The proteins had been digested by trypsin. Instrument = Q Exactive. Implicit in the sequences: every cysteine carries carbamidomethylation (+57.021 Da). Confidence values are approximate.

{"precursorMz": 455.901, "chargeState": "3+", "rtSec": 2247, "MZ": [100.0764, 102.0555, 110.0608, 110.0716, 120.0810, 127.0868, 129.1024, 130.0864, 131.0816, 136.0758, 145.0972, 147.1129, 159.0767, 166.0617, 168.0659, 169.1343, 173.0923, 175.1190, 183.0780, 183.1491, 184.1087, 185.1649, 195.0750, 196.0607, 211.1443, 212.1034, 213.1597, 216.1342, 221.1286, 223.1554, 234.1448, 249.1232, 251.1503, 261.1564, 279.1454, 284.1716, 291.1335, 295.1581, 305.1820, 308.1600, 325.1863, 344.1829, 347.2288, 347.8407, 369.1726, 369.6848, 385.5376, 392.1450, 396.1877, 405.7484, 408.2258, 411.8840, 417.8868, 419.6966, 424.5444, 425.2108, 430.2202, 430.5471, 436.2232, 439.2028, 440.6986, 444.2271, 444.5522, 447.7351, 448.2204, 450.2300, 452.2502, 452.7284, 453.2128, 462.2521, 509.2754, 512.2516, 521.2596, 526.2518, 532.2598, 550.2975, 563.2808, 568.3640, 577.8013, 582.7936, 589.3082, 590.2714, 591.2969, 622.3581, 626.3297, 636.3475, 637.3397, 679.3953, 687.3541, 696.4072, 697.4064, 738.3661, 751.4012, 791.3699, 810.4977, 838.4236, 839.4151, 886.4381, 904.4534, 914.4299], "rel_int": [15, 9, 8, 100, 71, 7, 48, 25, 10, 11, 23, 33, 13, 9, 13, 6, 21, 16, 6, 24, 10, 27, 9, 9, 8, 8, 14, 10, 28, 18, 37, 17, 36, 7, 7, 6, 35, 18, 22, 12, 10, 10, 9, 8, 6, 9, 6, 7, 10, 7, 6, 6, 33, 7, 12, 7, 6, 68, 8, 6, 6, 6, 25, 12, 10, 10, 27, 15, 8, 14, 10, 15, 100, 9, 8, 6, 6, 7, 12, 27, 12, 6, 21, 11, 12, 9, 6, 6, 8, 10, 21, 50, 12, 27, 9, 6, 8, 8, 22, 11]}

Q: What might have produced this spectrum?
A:
* NPIHLSDHFASK | 99%

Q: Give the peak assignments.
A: 147.1129 -> y1+, 234.1448 -> y2+, 305.1820 -> y3+, 452.2502 -> y4+, 589.3082 -> y5+, 295.1581 -> y5++, 791.3699 -> y7+, 396.1877 -> y7++, 904.4534 -> y8+, 452.7284 -> y8++, 521.2596 -> y9++, 347.8407 -> y9+++, 577.8013 -> y10++, 385.5376 -> y10+++, 626.3297 -> y11++, 417.8868 -> y11+++, 212.1034 -> b2+, 325.1863 -> b3+, 129.1024 -> y1-H2O+, 130.0864 -> y1-NH3+, 216.1342 -> y2-H2O+, 886.4381 -> y8-H2O+, 512.2516 -> y9-H2O++, 195.0750 -> b2-NH3+, 308.1600 -> b3-NH3+, 184.1087 -> a2+, 450.2300 -> p-NH3+++, 131.0816 -> AS-CO internal, 159.0767 -> AS internal, 183.1491 -> PI-CO internal, 211.1443 -> PI internal, 223.1554 -> IH-CO internal, 251.1503 -> IH internal, 453.2128 -> HLSD internal, 110.0716 -> Imm-H, 120.0810 -> Imm-F